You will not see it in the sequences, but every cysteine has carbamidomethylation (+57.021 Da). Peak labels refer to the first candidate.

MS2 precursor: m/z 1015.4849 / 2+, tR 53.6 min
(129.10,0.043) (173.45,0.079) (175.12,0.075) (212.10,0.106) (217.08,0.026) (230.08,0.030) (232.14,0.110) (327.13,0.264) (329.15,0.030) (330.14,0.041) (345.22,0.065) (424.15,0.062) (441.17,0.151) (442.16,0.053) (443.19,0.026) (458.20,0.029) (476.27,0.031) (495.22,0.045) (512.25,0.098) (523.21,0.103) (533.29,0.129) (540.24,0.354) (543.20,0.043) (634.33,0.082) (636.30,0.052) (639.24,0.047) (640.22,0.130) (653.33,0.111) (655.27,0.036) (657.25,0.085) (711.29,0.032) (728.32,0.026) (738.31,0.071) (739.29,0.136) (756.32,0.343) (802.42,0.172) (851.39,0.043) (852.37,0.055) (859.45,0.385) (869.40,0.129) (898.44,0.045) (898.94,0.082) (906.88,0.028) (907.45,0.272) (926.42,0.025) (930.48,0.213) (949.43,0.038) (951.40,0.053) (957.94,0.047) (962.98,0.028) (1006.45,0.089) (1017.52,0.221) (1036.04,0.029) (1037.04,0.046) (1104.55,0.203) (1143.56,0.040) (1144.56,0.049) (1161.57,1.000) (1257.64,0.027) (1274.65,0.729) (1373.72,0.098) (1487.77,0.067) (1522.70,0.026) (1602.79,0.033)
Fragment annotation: y1 (175.12) | y2 (232.14) | y3 (345.22) | y4 (476.27) | y5 (533.29) | y6 (634.33) | y8 (802.42) | y9 (859.45) | y10 (930.48) | y11 (1017.52) | y12 (1104.55) | y13 (1161.57) | y14 (1274.65) | y15 (1373.72) | y16 (1487.77) | y17 (1602.79) | y19^2 (907.45) | b2 (217.08) | b5 (543.20) | b6 (657.25) | b7 (756.32) | b8 (869.40) | b9 (926.42) | y13-18 (1143.56) | y19-18^2 (898.44) | y19-17^2 (898.94) | b6-18 (639.24) | b6-17 (640.22) | b7-18 (738.31) | b7-17 (739.29) | b8-18 (851.39) | b8-17 (852.37) | a7 (728.32) | int PN (212.10) | int ND (230.08) | int DPN (327.13) | int DNV (329.15) | int PNDN (441.17) | int DPND (442.16) | int NDNV (443.19) | int PNDNV (540.24) | int PNDNVI (653.33) | y13-18+i (1144.56)
Best candidate: TDPNDNVIGSSAGPATGMLGR, 99%
Monoisotopic mass: 2028.9535 Da | Precursor mass error: +0.9 ppm | Share of listed intensity explained: 86% | Bonds covered: 17 of 20 | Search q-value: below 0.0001 | Protein: DUF3373 domain-containing protein (SMUL_3260, A0AA86ARK4) | Position in protein: 353-373 | Organism: Sulfurospirillum multivorans | Measured neutral mass: 2028.955 Da | Residues the ladder does not order: T1-D2, P3-N4, P14-A15

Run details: The study's record names Sulfurospirillum multivorans and Sulfurospirillum cavolei NBRC 109482. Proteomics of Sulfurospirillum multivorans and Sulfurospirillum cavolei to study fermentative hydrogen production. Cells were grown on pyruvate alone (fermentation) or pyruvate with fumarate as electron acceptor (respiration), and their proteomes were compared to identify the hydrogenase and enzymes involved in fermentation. Proteolytic enzyme: trypsin. Instrument used: Orbitrap Fusion. Fragmentation used: HCD.